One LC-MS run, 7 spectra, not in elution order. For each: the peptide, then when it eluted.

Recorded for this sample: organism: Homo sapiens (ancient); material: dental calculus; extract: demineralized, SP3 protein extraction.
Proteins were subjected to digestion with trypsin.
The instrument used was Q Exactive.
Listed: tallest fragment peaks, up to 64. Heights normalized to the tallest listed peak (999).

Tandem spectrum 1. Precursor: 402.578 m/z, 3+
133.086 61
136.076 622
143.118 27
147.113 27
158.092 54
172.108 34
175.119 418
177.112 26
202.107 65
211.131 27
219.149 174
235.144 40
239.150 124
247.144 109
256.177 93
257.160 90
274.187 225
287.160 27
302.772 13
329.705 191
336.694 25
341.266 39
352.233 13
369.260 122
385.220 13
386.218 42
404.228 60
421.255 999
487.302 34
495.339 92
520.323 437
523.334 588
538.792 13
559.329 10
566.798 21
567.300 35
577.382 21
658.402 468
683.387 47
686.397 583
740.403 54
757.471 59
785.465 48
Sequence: VRIPGYVFVR
Chance of being right: 0.99
Ion assignments:
136.076	immonium Y
158.092	y(1)-NH3
175.119	y(1)
211.131	y(3)++
219.149	int(VF-CO)
239.150	b(2)-NH3
247.144	int(VF)
256.177	b(2)
257.160	y(2)-NH3
274.187	y(2)
341.266	a(3)
352.233	b(3)-NH3
369.260	b(3)
404.228	y(3)-NH3
421.255	y(3)
495.339	a(5)
520.323	y(4)
523.334	b(5)
658.402	a(6)
683.387	y(5)
686.397	b(6)
740.403	y(6)
757.471	a(7)
785.465	b(7)
RT (min): 61.7

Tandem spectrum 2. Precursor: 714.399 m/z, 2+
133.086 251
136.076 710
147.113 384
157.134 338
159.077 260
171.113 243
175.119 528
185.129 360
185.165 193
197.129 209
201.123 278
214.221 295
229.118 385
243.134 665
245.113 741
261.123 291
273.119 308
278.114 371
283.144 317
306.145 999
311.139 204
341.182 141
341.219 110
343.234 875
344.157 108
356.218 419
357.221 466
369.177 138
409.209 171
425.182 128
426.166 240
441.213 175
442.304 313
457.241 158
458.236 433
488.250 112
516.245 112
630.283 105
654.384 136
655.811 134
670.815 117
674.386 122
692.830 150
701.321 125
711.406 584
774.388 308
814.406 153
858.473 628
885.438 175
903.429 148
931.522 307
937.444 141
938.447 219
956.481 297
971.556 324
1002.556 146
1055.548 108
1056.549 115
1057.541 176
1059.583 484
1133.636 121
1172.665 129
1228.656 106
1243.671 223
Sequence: IASGQLFGPDVPVK
Chance of being right: 0.99
Ion assignments:
147.113	y(1)
157.134	a(2)
185.129	b(2)
273.119	int(SGQ)
343.234	y(3)
344.157	int(ASGQ)
369.177	int(GPDV)
409.209	int(PDVP)
442.304	y(4)
457.241	b(5)
654.384	y(6)
711.406	y(7)
858.473	y(8)
971.556	y(9)
1243.671	y(12)
RT (min): 62.7

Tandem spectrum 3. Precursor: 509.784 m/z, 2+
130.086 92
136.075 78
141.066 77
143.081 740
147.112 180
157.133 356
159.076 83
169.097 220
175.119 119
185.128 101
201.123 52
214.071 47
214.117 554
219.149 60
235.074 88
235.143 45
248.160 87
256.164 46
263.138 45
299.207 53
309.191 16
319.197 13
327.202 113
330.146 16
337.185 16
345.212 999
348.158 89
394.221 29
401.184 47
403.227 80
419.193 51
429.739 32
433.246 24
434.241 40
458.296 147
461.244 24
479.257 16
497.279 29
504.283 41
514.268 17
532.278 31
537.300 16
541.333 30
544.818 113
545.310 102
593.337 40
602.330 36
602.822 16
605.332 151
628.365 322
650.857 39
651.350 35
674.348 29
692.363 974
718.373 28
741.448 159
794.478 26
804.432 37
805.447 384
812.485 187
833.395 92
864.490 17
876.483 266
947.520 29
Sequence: AAALSM[Oxidation]IPTK
Chance of being right: 0.99
Ion assignments:
130.086	y(1)-NH3
143.081	b(2)
147.112	y(1)
157.133	int(AL-CO)
185.128	int(AL)
201.123	int(LS)
214.117	b(3)
235.074	int(SM[Oxidation])
248.160	y(2)
256.164	int(AAL)
299.207	a(4)
309.191	b(4)-H2O
327.202	b(4)
330.146	int(LSM[Oxidation]-H2O)
345.212	y(3)
348.158	int(LSM[Oxidation])
394.221	y(7)-H2O++
403.227	y(7)++
419.193	int(ALSM[Oxidation])
429.739	y(8)-H2O++
458.296	y(4)
461.244	int(LSM[Oxidation]I)
541.333	y(5)-CH4SO
605.332	y(5)
628.365	y(6)-CH4SO
674.348	b(7)
692.363	y(6)
741.448	y(7)-CH4SO
805.447	y(7)
812.485	y(8)-CH4SO
876.483	y(8)
947.520	y(9)
RT (min): 39.0

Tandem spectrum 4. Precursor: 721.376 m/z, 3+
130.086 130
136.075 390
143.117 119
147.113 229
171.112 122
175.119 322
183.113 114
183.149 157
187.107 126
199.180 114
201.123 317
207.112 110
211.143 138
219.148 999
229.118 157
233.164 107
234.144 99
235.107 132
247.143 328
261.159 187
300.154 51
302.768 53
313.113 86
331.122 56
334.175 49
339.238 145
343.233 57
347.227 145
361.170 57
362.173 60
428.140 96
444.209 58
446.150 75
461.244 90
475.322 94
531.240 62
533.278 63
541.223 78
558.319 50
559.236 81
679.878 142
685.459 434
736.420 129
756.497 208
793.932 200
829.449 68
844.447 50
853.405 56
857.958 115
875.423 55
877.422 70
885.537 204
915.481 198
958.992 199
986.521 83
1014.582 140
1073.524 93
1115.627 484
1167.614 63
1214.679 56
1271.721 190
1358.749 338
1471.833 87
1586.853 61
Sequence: VFSNGADLSGVTEEAPLKLSK
Chance of being right: 0.90
Ion assignments:
130.086	y(1)-NH3
147.113	y(1)
183.113	int(LS-H2O)
183.149	int(PL-CO)
201.123	int(LS)
207.112	int(FS-CO)
211.143	int(PL)
219.148	a(2)
229.118	int(DL)
234.144	y(2)
235.107	int(FS)
247.143	b(2)
300.154	int(ADL)
334.175	b(3)
339.238	int(PLK)
343.233	y(6)++
347.227	y(3)
475.322	y(4)
558.319	y(10)++
679.878	y(13)++
685.459	y(6)
736.420	y(14)++
756.497	y(7)
793.932	y(15)++
829.449	y(16)++
857.958	y(17)++
885.537	y(8)
1014.582	y(9)
1115.627	y(10)
1271.721	y(12)
1358.749	y(13)
1471.833	y(14)
1586.853	y(15)
RT (min): 67.9

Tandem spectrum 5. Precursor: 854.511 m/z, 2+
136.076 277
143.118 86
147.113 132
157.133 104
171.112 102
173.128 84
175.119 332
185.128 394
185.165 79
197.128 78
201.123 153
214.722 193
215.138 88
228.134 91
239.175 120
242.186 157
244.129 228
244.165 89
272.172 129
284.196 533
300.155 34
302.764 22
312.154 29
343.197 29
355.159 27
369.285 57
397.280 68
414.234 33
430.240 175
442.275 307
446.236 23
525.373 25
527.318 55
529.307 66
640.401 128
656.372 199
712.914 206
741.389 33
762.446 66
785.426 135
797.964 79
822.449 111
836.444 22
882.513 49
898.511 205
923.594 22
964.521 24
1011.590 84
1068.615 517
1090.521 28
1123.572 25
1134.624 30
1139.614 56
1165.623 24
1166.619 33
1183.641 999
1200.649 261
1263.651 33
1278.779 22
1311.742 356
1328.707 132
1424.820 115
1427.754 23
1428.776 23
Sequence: IAVLKDGLLQQVGTPR
Chance of being right: 0.99
Ion assignments:
143.118	int(AV-CO)
157.133	a(2)
171.112	int(AV)
175.119	y(1)
185.128	b(2)
228.134	int(QV)
242.186	int(LK)
244.129	int(KD)
272.172	y(2)
284.196	b(3)
369.285	a(4)
397.280	b(4)
414.234	int(LKDG)
430.240	y(4)
525.373	b(5)
529.307	y(5)
640.401	b(6)
656.372	y(12)++
712.914	y(13)++
762.446	y(14)++
785.426	y(7)
797.964	y(15)++
898.511	y(8)
923.594	b(9)
1011.590	y(9)
1068.615	y(10)
1165.623	y(11)-H2O
1166.619	y(11)-NH3
1183.641	y(11)
1278.779	b(12)
1311.742	y(12)
1424.820	y(13)
RT (min): 63.0

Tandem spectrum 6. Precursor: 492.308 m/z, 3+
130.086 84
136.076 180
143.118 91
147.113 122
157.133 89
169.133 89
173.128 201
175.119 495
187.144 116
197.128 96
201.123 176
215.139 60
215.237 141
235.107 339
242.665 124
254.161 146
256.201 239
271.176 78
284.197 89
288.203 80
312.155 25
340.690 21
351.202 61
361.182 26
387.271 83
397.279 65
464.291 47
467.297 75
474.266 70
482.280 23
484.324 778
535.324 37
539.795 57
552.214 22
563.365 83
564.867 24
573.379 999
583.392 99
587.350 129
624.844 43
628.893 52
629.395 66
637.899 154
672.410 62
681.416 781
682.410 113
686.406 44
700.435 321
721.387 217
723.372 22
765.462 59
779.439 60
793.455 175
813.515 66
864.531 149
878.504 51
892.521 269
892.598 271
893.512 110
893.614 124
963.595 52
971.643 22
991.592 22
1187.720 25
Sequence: LSEPRPIVVPVLR
Chance of being right: 0.99
Ion assignments:
169.133	int(VP-CO)
173.128	a(2)
175.119	y(1)
197.128	int(VP)
201.123	b(2)
242.665	y(4)++
254.161	int(PR)
271.176	y(2)-NH3
288.203	y(2)
312.155	b(3)-H2O
340.690	b(6)++
387.271	y(3)
467.297	y(4)-NH3
484.324	y(4)
563.365	int(PRPIV)
564.867	y(10)-NH3++
573.379	y(10)++
583.392	y(5)
628.893	y(11)-H2O++
629.395	y(11)-H2O++ M+1
637.899	y(11)++
672.410	y(12)-H2O++
681.416	y(12)++
765.462	a(7)
793.455	b(7)
864.531	a(8)
892.521	b(8)
892.598	y(8)
963.595	a(9)
991.592	b(9)
1187.720	b(11)
RT (min): 65.2

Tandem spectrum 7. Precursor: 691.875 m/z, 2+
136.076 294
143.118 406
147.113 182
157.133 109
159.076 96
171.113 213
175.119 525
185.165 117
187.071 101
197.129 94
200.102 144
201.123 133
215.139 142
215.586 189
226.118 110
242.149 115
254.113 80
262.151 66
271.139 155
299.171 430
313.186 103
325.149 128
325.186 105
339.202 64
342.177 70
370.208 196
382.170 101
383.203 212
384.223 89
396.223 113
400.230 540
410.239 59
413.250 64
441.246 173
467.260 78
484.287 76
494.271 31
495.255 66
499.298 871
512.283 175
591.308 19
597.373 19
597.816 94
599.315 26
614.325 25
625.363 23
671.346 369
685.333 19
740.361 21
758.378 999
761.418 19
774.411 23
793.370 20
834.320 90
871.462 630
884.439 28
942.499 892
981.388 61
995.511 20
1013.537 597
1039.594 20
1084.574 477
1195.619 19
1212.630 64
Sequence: GIQAAAISGDVPQR
Chance of being right: 0.99
Ion assignments:
143.118	a(2)
171.113	b(2)
175.119	y(1)
197.129	int(VP)
200.102	int(QA)
201.123	int(IS)
226.118	int(PQ)
242.149	int(IQ)
271.139	int(QAA)
299.171	b(3)
313.186	int(IQA)
325.186	int(VPQ)
342.177	int(QAAA)
370.208	b(4)
383.203	y(3)-NH3
384.223	int(IQAA)
400.230	y(3)
413.250	a(5)
441.246	b(5)
484.287	a(6)
494.271	b(6)-H2O
495.255	b(6)-NH3
499.298	y(4)
512.283	b(6)
597.373	a(7)
597.816	y(12)-H2O++
614.325	y(5)
625.363	b(7)
671.346	y(6)
740.361	y(7)-H2O
758.378	y(7)
871.462	y(8)
884.439	b(10)
942.499	y(9)
1013.537	y(10)
1084.574	y(11)
1212.630	y(12)
RT (min): 44.7